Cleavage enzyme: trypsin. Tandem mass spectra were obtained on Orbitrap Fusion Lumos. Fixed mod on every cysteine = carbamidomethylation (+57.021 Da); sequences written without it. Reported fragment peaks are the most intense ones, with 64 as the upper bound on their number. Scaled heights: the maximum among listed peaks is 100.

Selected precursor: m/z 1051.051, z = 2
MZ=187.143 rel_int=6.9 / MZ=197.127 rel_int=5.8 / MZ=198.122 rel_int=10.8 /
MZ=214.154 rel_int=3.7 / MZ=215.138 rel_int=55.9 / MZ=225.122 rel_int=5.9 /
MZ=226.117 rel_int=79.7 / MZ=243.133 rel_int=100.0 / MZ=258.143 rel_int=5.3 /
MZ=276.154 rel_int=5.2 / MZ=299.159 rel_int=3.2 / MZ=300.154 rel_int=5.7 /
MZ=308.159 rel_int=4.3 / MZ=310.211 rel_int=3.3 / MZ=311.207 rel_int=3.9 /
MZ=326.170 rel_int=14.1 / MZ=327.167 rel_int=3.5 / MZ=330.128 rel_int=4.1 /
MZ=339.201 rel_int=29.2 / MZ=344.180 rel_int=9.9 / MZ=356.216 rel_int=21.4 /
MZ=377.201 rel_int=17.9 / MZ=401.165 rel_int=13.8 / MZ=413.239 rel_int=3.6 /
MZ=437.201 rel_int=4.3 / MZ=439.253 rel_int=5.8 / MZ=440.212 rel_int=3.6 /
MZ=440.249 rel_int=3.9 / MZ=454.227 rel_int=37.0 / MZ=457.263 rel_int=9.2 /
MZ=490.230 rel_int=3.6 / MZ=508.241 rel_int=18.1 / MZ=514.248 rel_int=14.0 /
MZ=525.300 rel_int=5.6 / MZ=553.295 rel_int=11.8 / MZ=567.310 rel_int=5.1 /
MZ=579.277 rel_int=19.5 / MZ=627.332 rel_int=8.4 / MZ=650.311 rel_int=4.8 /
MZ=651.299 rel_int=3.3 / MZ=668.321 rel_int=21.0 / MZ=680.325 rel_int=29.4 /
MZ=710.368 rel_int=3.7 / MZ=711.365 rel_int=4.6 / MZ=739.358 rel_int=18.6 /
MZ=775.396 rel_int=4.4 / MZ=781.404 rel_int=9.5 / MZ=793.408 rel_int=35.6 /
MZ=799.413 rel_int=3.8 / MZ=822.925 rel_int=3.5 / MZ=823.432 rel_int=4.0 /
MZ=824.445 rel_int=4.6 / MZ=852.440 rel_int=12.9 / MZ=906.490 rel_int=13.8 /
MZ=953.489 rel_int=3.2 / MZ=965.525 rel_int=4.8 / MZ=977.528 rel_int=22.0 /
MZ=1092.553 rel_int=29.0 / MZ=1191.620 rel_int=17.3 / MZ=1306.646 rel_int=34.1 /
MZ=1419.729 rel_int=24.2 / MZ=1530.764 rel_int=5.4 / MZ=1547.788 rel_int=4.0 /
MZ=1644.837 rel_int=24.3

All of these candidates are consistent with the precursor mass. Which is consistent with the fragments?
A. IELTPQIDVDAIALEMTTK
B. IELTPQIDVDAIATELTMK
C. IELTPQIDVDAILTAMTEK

Chosen: C (IELTPQIDVDAILTAMTEK).

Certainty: firm
Annotation: 198.12 = int(PQ-28), 215.14 = a2, 225.12 = b2-18, 226.12 = int(PQ), 243.13 = b2, 258.14 = y2-18, 276.15 = y2, 300.15 = int(DAI), 326.17 = int(ELT-18), 327.17 = int(TPQ), 330.13 = int(DVD), 339.20 = int(PQI), 344.18 = int(ELT), 356.22 = b3, 377.20 = y3, 401.17 = int(DVDA), 413.24 = int(DAIL), 439.25 = b4-18, 440.25 = int(LTPQ), 454.23 = int(PQID), 457.26 = b4, 490.23 = y4-18, 508.24 = y4, 553.30 = int(PQIDV), 579.28 = y5, 668.32 = int(PQIDVD), 680.33 = y6, 710.37 = y13^2, 775.40 = y7-18, 793.41 = y7, 822.93 = y15^2, 823.43 = y15^2 13C, 906.49 = y8, 977.53 = y9, 1092.55 = y10, 1191.62 = y11, 1306.65 = y12, 1419.73 = y13, 1530.76 = y14-17, 1547.79 = y14, 1644.84 = y15